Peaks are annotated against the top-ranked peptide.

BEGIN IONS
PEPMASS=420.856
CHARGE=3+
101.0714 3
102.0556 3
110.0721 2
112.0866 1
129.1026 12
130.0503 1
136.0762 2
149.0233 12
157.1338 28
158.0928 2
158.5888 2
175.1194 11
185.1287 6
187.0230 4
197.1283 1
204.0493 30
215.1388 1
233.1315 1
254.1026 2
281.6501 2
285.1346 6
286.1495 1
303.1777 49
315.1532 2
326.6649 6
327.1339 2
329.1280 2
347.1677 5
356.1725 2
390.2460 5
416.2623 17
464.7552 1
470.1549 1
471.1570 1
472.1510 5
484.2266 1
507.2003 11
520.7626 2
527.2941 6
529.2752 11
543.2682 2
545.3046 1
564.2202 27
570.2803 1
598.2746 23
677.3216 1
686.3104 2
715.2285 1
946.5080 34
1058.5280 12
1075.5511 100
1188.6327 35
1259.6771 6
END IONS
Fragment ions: 110.07 imm. H, 112.09 imm. R-NH3, 254.10 y4++, 285.13 b2, 347.17 y3, 356.17 b3, 484.23 b5, 507.20 y4, 564.22 y5, 570.28 a6, 598.27 b6
Possible sequences: {"FHAGANVGC(+57.02)GRD": "99%"}
Modifications: carbamidomethylation on C9 | Calculated mass: 1259.5466 Da | Matched intensity: 16% | From protein: Large ribosomal subunit protein bL27 (rpmA, P0A7M0) | Protein's organism: Escherichia coli | Neutral mass: 1259.546 Da | Order not shown by the fragments: F1-H2, G4-A5, G10-D12

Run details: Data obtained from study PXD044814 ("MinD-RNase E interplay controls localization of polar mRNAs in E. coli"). The sample is from Escherichia coli. Recorded for this sample: strain: chi1488 (minicell-producing); material: minicells (cell poles); extract: anti-GFP pull-down of MS2-GFP-bound RNA, on-bead tryptic digest. Digestion of the proteins employed trypsin. Acquisition was done on Q Exactive Plus. Fragment m/z values are singly charged equivalents where a charge could be assigned, and as recorded otherwise.